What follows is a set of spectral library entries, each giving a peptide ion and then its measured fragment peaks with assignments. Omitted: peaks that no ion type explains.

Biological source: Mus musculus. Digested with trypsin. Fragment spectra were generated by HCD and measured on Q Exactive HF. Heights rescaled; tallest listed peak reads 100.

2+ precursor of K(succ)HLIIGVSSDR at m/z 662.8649
110.071(40.6%) [immonium H]
158.093(6.0%) [y1-NH3]
175.119(51.1%) [y1]
199.181(8.6%) [internal-LI-CO]
201.124(8.2%) [a1]
223.155(11.4%) [internal-HL-CO]
227.175(5.1%) [internal-LI]
251.150(19.1%) [internal-HL]
338.182(14.4%) [a2]
348.166(19.6%) [b2-H2O]
349.148(12.8%) [b2-NH3]
364.233(7.4%) [internal-HLI]
366.176(100.0%) [b2]
461.253(9.3%) [b3-H2O]
464.209(9.8%) [y4]
479.261(61.5%) [b3]
548.808(27.3%) [y10^2]
563.280(5.1%) [y5]
564.353(4.9%) [a4]
592.344(19.3%) [b4]
620.300(44.5%) [y6]
705.428(6.7%) [b5]
733.384(53.6%) [y7]
846.467(56.6%) [y8]
959.551(65.2%) [y9]
Match confidence: 99%

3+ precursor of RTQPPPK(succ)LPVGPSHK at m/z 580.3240
110.071(30.3%) [immonium H]
129.102(22.7%) [y1-H2O]
147.113(16.5%) [y1]
242.136(19.4%) [b4^2]
284.171(12.2%) [y2]
361.204(28.4%) [y7^2]
386.213(58.2%) [b3]
468.253(18.2%) [y4]
525.276(63.1%) [y5]
624.342(19.1%) [y6]
721.398(100.0%) [y7]
834.482(17.8%) [y8]
905.483(32.1%) [b7]
990.565(13.5%) [a8]
1018.559(14.3%) [b8]
Match confidence: 99%

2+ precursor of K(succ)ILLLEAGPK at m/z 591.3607
129.102(15.5%) [y1-H2O]
130.086(3.1%) [y1-NH3]
147.113(8.7%) [y1]
199.181(3.5%) [internal-IL-CO]
201.123(14.1%) [a1]
226.154(3.2%) [y2-H2O]
227.176(5.1%) [internal-IL]
244.168(8.1%) [y2]
301.187(15.9%) [y3]
314.207(100.0%) [a2]
324.191(2.9%) [b2-H2O]
342.202(18.5%) [b2]
372.224(16.9%) [y4]
455.288(7.3%) [b3]
501.268(8.0%) [y5]
614.350(14.7%) [y6]
727.434(19.9%) [y7]
840.519(48.1%) [y8]
953.605(6.6%) [y9]
Match confidence: 99%